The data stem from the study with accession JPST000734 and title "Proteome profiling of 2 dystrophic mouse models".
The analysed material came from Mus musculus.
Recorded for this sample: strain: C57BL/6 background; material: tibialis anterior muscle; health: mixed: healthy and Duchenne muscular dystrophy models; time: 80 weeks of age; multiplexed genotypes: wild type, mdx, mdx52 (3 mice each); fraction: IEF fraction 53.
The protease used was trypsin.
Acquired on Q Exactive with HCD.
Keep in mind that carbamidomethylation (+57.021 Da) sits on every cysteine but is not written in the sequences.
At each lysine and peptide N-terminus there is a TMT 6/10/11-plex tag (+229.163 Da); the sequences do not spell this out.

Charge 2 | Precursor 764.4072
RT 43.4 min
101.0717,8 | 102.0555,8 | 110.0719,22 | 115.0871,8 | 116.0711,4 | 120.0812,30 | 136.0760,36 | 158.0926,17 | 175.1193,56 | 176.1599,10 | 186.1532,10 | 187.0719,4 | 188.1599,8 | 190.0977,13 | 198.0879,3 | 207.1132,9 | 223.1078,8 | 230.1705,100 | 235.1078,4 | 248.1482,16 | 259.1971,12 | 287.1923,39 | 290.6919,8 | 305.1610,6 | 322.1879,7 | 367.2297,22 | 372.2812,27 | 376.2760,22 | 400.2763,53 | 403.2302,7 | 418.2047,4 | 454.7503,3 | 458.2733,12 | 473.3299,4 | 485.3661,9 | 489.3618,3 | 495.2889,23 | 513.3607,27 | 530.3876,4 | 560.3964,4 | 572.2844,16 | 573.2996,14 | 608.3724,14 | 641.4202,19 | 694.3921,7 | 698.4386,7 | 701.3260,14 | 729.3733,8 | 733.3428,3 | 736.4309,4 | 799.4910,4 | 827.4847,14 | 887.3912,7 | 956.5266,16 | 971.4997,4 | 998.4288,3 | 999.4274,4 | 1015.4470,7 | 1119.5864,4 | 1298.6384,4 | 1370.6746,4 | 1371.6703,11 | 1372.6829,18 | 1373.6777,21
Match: GLIQGEEYSFR
Match probability: 0.99
Elemental formula: C66[13C]4H107N16[15N]O21 | Calculated mass: 1526.7932 Da | Precursor mass error: +4.3 ppm | Matched intensity: 63% | Bond coverage: 10 of 10 | Protein: Titin (Ttn, A2ASS6) | Protein positions: 23899-23909 | Species: Mus musculus | Peptide ends: one end was not made by the enzyme | Stretches of unproven order: none
Fragment annotation: Imm-Q (101.0717) | Imm-E (102.0555) | Imm-F (120.0812) | Imm-Y (136.0760) | y1-NH3 (158.0926) | y1 (175.1193) | int(GE) (187.0719) | int(SF-CO) (207.1132) | tag ion (230.1705) | int(SF) (235.1078) | a1 (259.1971) | b1 (287.1923) | y2-NH3 (305.1610) | y2 (322.1879) | a2 (372.2812) | b2 (400.2763) | a3 (485.3661) | b3 (513.3607) | y4 (572.2844) | b4 (641.4202) | b5 (698.4386) | y5 (701.3260) | a6 (799.4910) | b6 (827.4847) | y7 (887.3912) | b7 (956.5266) | y8-NH3 (998.4288) | y8-NH3 13C (999.4274) | y8 (1015.4470) | b8 (1119.5864)